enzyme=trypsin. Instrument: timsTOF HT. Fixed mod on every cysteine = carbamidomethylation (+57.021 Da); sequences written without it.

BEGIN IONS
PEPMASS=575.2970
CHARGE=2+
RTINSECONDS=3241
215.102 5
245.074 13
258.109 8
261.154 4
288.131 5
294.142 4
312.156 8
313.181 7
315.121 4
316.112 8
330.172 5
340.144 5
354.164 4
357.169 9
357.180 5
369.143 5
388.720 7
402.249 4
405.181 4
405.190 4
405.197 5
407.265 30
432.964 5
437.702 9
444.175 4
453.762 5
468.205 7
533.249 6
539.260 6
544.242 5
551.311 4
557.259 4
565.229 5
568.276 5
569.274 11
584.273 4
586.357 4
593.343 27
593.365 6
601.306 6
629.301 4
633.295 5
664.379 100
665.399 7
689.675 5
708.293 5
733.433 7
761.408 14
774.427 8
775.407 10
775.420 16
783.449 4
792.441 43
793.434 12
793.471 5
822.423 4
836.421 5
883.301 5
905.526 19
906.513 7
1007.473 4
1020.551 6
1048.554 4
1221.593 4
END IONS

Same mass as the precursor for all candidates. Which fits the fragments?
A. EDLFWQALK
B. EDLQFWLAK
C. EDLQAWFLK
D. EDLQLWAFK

EDLQAWFLK (C). Totals of matched b and y ions: 4 for A, 6 for B, 8 for C and 5 for D.

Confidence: confident
Ion assignments:
b_2	245.074
a_3	330.172
b_3-18	340.144
int AWF	405.190
y_3	407.265
b_4-18	468.205
int QAWF	533.249
b_5	557.259
y_4	593.343
y_5	664.379
y_6-17	775.420
y_6	792.441
y_7	905.526
y_8	1020.551